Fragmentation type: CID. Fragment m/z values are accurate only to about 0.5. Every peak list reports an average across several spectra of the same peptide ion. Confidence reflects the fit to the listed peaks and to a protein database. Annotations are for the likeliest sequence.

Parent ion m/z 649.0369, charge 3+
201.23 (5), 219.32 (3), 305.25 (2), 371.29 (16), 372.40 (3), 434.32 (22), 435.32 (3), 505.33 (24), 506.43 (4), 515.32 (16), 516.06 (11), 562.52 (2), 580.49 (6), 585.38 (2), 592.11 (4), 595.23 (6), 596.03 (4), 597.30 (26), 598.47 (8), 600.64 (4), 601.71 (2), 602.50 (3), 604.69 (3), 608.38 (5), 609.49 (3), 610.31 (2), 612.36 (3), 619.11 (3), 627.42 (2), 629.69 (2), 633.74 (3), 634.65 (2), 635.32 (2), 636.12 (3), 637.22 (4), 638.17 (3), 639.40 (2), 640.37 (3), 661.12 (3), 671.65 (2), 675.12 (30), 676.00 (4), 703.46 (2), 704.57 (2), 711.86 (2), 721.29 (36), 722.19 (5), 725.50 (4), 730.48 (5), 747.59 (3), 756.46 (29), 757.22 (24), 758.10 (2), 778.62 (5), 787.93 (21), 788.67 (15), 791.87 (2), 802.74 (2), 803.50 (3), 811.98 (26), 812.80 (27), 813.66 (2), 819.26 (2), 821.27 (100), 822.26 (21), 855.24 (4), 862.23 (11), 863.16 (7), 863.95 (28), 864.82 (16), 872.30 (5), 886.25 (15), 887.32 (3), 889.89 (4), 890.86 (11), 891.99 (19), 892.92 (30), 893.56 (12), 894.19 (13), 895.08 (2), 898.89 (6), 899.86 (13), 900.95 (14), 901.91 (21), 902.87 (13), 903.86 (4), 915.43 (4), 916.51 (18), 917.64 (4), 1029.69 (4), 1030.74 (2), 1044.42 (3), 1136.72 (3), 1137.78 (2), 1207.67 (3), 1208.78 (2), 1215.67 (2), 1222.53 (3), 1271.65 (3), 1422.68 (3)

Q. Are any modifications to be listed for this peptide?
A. Yes, this peptide carries an iTRAQ 8-plex tag on the N-terminus and an iTRAQ 8-plex tag on K7.

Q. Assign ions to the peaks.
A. y10 2+ 721.29 | b7 2+ 675.12 | y11 2+ 756.46 | y5 597.30 | b2 505.33 | b1 434.32 | b9 2+ 787.93 | b6 916.51 | y3 371.29 | y6 2+ 515.32 | b11 2+ 886.25 | y5 isotope 598.47 | y8 2+ 608.38 | b4 730.48 | b2 isotope 506.43 | y6 1029.69 | b6 isotope 917.64 | y3 isotope 372.40 | b3 602.50 | b1 isotope 435.32 | y8 1215.67 | y6 isotope 1030.74

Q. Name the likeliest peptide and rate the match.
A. [iTRAQ8plex]-EAPQGEK[iTRAQ8plex]PEPVR (confidence 99%)

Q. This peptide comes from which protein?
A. Small ribosomal subunit protein uS19u (RPS15A, Q08112), residues 73 to 84.

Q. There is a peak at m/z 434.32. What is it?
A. At m/z 434.32: b1, corresponding to the first residue (E), charge 1+.